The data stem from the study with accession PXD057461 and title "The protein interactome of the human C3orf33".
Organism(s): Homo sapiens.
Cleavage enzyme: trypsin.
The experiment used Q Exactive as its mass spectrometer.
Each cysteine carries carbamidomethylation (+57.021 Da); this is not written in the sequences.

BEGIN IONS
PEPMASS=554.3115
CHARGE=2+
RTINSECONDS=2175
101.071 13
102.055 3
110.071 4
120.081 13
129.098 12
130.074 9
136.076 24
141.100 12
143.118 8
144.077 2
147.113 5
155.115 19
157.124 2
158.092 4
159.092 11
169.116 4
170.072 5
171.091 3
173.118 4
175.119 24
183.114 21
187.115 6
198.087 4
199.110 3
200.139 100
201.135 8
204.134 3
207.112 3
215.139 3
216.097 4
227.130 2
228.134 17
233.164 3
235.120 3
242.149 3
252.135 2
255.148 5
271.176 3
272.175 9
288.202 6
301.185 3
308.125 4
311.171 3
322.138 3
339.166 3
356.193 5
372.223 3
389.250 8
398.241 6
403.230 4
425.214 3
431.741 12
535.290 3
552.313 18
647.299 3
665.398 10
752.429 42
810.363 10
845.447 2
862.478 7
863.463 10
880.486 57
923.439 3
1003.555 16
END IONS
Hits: {"NIQSIYTIR": "firm"}
Elemental formula: C49H82N14O15
Monoisotopic mass: 1106.6084 Da
Intensity explained: 61%
Cleavages seen: 7 of 8
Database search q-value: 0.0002
From protein: Focadhesin (FOCAD, Q5VW36)
Organism: Homo sapiens
Observed mass: 1106.608 Da
Order not fixed by the main ion series: N1-I2
Ions assigned:
m/z 175.119: y1 +R
m/z 288.202: y2 +I
m/z 389.250: y3 +T
m/z 552.313: y4 +Y
m/z 665.398: y5 +I
m/z 752.429: y6 +S
m/z 880.486: y7 +Q
m/z 228.134: b2 +NI
m/z 356.193: b3 +Q
m/z 158.092: y1-NH3
m/z 271.176: y2-NH3
m/z 372.223: y3-NH3
m/z 535.290: y4-NH3
m/z 862.478: y7-H2O
m/z 863.463: y7-NH3
m/z 431.741: y7-H2O++
m/z 339.166: b3-NH3
m/z 425.214: b4-H2O
m/z 200.139: a2
m/z 198.087: int(QS-H2O)
m/z 215.139: int(TI)
m/z 216.097: int(QS)
m/z 242.149: int(IQ)
m/z 101.071: Imm-Q
m/z 136.076: Imm-Y